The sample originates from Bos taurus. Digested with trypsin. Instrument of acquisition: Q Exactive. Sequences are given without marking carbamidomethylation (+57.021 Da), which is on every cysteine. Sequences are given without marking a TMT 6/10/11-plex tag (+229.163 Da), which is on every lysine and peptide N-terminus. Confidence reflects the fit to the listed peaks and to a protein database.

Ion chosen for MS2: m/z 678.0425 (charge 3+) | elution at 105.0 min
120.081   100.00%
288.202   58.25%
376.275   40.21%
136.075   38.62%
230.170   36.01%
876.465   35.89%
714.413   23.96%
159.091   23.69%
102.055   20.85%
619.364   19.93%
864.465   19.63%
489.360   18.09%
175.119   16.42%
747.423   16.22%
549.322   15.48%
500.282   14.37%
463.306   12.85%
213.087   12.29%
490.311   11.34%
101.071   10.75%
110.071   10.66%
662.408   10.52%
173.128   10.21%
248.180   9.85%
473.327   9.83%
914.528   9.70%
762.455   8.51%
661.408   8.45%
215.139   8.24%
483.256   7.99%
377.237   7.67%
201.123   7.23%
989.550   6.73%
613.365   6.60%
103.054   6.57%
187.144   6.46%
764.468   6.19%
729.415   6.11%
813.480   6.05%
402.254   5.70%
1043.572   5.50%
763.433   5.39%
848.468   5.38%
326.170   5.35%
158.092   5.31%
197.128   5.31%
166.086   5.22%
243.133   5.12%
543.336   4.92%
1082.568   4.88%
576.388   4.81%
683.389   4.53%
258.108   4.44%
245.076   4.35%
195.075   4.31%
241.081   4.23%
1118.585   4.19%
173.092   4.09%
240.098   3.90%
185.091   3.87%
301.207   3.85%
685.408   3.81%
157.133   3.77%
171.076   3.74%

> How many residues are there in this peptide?
Residue count: 15.

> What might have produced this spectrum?
- FLEQELETVTIPDLR, probability 99%

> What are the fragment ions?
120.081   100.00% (immonium F)
288.202   58.25% (y2)
376.275   40.21% (?)
136.075   38.62% (?)
230.170   36.01% (tag ion)
876.465   35.89% (b5)
714.413   23.96% (y6)
159.091   23.69% (?)
102.055   20.85% (immonium E)
619.364   19.93% (b3)
864.465   19.63% (?)
489.360   18.09% (?)
175.119   16.42% (y1)
747.423   16.22% (b4)
549.322   15.48% (?)
500.282   14.37% (y4)
463.306   12.85% (?)
213.087   12.29% (int(PD))
490.311   11.34% (?)
101.071   10.75% (immonium Q)
110.071   10.66% (?)
662.408   10.52% (?)
173.128   10.21% (int(TV-CO))
248.180   9.85% (?)
473.327   9.83% (?)
914.528   9.70% (y8)
762.455   8.51% (?)
661.408   8.45% (?)
215.139   8.24% (int(TI))
483.256   7.99% (y4-NH3)
377.237   7.67% (b1)
201.123   7.23% (int(TV))
989.550   6.73% (b6)
613.365   6.60% (y5)
103.054   6.57% (?)
187.144   6.46% (int(TI-CO))
764.468   6.19% (?)
729.415   6.11% (b4-H2O)
813.480   6.05% (y7)
402.254   5.70% (?)
1043.572   5.50% (y9)
763.433   5.39% (?)
848.468   5.38% (a5)
326.170   5.35% (int(IPD))
158.092   5.31% (y1-NH3)
197.128   5.31% (int(TI-H2O))
166.086   5.22% (?)
243.133   5.12% (int(LE))
543.336   4.92% (?)
1082.568   4.88% (?)
576.388   4.81% (?)
683.389   4.53% (?)
258.108   4.44% (int(EQ))
245.076   4.35% (?)
195.075   4.31% (?)
241.081   4.23% (?)
1118.585   4.19% (b7)
173.092   4.09% (?)
240.098   3.90% (int(EQ-H2O))
185.091   3.87% (int(PD-CO))
301.207   3.85% (?)
685.408   3.81% (?)
157.133   3.77% (?)
171.076   3.74% (?)

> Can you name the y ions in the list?
y1, y2, y4, y5, y6, y7, y8 and y9.

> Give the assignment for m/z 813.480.
It is y7 at m/z 813.480: the last 7 residues (VTIPDLR), charge 1+.

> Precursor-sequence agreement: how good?
The m/z should be 678.0436 in theory, so the error is -1.7 ppm.

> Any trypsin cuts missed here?
There are none.